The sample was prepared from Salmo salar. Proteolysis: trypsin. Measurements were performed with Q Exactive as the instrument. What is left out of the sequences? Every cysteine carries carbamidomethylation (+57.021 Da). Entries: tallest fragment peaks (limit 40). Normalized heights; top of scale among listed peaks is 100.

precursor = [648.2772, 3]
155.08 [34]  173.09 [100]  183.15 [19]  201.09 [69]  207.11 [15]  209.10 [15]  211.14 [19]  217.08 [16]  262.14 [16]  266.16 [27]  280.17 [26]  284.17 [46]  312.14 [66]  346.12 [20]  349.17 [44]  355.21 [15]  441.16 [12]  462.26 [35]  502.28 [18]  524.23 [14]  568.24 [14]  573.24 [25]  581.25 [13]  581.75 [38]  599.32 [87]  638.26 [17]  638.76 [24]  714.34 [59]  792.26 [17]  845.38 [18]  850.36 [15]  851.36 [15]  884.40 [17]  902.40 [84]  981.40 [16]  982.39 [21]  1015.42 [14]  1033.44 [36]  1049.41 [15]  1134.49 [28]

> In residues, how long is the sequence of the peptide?
Peptide length = 18 residues.

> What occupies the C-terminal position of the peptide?
Lysine [K].

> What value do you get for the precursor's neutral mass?
M = (m/z − 1.00728) × 3 = 1941.810 Da.

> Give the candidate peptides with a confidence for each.
AETGSESFTMGMN[Deamidated]HLSDK (99%)

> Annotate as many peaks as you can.
173.09: a2
201.09: b2
217.08: SE internal
262.14: y2
349.17: y3
441.16: GMN[Deamidated]H internal
462.26: y4
599.32: y5
714.34: y6
845.38: y7
884.40: y8-H2O
902.40: y8
1015.42: y9-H2O
1033.44: y9
1134.49: y10

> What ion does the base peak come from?
It is a2 at m/z 173.09: the first 2 residues (AE), charge 1+, minus CO.

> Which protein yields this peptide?
Cystein proteinase inhibitor protein salarin (salarin, Q70SU8), residues 235 to 252.

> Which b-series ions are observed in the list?
b2.